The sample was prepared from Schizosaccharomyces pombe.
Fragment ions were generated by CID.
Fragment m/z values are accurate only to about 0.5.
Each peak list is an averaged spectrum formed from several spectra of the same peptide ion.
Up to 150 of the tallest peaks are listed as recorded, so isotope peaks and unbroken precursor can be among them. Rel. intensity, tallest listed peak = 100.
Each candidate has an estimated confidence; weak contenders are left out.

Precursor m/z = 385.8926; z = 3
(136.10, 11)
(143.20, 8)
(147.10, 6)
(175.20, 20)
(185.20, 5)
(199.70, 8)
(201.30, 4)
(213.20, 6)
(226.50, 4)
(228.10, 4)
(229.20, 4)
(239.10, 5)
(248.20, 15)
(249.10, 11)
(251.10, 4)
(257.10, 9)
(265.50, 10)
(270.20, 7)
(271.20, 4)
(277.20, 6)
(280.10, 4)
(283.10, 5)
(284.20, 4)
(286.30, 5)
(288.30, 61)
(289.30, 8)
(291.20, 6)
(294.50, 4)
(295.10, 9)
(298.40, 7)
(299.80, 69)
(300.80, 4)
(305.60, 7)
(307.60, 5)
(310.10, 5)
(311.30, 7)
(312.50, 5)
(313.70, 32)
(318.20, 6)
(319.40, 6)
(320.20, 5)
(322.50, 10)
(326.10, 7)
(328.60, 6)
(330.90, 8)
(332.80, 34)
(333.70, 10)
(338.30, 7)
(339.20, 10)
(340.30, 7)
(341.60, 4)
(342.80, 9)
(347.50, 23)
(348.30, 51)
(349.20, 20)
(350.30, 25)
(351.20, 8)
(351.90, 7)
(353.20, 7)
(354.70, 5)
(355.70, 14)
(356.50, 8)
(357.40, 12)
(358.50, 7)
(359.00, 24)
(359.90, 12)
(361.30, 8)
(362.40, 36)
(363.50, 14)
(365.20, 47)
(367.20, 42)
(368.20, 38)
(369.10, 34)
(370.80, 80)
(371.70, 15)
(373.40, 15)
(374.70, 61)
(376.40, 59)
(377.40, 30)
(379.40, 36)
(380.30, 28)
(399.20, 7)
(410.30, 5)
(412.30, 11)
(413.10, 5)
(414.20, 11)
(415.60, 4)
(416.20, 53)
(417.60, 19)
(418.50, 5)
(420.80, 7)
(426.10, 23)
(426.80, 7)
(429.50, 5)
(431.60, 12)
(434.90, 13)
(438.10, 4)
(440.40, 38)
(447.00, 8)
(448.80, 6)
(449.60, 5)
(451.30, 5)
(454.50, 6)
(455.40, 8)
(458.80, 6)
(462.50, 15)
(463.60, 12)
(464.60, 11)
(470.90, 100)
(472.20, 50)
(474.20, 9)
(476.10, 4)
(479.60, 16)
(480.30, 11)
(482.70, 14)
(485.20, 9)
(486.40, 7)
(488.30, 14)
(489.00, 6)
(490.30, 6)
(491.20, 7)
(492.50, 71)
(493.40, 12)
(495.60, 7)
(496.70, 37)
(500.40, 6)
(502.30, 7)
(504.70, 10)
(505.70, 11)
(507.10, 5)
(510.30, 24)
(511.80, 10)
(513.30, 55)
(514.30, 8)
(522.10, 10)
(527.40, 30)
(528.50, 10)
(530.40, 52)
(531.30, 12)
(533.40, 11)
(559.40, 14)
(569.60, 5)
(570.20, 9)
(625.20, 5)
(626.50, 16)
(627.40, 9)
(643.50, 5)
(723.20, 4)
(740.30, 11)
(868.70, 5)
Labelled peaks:
ion	m/z
y1 +R	175.20
y2 +L	288.30
y3 +Q	416.20
y4 +N	530.40
y5 +L	643.50
y5 2+	322.50
y7 2+ +HV	440.40
y8 2+ +L	496.70
b2 +YL	277.20
b3 +H	414.20
b4 +V	513.30
b5 +L	626.50
b5 2+	313.70
b6 2+ +N	370.80
b7 2+ +Q	434.90
Y immonium	136.10
b4 M+1	514.30
y4 M+1	531.30
Top hit: YLHVLNQLR
Certainty: 99%
Chemical formula: C53H86N16O13
Monoisotopic mass: 1154.6560 Da
Backbone bonds with an ion: 8 of 8
Protein's organism: Schizosaccharomyces pombe
Order taken from the database: none